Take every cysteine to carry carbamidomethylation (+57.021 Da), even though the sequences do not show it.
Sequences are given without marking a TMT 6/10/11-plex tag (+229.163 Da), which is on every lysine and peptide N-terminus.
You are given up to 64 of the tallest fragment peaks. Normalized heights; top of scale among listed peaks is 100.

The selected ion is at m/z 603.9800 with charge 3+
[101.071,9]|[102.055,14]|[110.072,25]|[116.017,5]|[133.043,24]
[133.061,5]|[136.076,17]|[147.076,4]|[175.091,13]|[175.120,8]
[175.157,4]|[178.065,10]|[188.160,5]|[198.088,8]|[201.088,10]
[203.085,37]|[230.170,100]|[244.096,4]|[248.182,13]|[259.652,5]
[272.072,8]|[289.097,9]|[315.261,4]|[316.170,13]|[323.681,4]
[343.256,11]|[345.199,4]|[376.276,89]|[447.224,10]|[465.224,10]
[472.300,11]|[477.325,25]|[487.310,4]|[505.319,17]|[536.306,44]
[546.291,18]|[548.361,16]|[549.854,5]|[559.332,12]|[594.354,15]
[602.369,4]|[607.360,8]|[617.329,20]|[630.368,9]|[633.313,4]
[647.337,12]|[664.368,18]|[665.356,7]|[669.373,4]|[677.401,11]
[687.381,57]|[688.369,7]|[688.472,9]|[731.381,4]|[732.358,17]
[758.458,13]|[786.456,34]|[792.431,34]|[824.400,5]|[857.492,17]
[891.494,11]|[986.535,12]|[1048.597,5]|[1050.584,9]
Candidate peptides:
#1 LESAGVAECQCK (firm, 99%)
Monoisotopic mass: 1808.9167 Da
Precursor error: +0.8 ppm
Matched intensity: 51%
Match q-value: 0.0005
Protein: Coagulation factor XII (F12, A0ABI7YBM7)
Location: 153-164
Protein's organism: Felis catus
Observed mass: 1808.918 Da
Peak labels: Imm-Q 101.07, Imm-E 102.06, Imm-C(cam) 133.04, intact tag 230.17, a1 315.26, b1 343.26, y1 376.28, b2 472.30, y2 536.31, b3 559.33, a4 602.37, b4 630.37, y3-NH3 647.34, y3 664.37, b5-H2O 669.37, b5 687.38, a6 758.46, b6 786.46, y4 824.40, b7 857.49, b8 986.54

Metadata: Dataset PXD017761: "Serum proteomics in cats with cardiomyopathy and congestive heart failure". Species sampled: Felis catus. The sample: material: serum. The proteins underwent trypsin digestion. For these measurements the instrument was Q Exactive.